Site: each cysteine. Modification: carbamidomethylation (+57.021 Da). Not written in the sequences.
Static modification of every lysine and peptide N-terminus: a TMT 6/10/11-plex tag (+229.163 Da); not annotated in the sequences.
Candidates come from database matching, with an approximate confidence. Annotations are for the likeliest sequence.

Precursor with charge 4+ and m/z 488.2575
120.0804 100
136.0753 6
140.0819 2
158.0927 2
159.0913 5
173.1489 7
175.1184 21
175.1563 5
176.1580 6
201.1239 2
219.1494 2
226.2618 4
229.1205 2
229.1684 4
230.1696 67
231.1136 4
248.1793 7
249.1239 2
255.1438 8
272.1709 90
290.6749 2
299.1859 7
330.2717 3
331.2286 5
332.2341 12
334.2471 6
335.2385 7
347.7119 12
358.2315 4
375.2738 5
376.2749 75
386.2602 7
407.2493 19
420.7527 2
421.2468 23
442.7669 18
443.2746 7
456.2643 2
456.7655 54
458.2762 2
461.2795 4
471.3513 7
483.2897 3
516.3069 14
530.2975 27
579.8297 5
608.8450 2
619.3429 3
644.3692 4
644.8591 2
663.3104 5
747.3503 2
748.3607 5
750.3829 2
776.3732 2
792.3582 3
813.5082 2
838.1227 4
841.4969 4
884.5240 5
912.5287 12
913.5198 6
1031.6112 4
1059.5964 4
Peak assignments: 175.1184 y1, 272.1709 y2, 663.3104 y5, 792.3582 y6, 299.1859 b4 2+, 347.7119 b5 2+, 841.4969 b6, 421.2468 b6 2+, 912.5287 b7, 456.7655 b7 2+, 1059.5964 b8, 530.2975 b8 2+, 579.8297 b9 2+, 158.0927 y1-NH3, 255.1438 y2-NH3, 483.2897 b3-NH3, 290.6749 b4-NH3 2+, 884.5240 a7, 120.0804 imm. F, 230.1696 intact tag
Best hit: RGGPPFAFVEFEDPR
Est. probability: 99%
Elemental formula: C88[13C]4H133N22[15N]O24 | Calculated monoisotopic mass: 1948.9998 Da | Error: +0.5 ppm | Source protein: Serine/arginine-rich splicing factor 1 (SRSF1, Q07955) | Taxon: Homo sapiens | Precursor neutral mass: 1949.001 Da | Order taken from the database: R1-P4, F11-D13

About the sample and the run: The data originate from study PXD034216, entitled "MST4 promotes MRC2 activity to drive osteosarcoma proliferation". The sample comes from Homo sapiens. Recorded for this sample: strain: SaOS-2; material: osteosarcoma cells; tmt mix: MST4 overexpression and empty vector control, three replicates each. The digestion used trypsin. Instrument and fragmentation method: Orbitrap Fusion, HCD.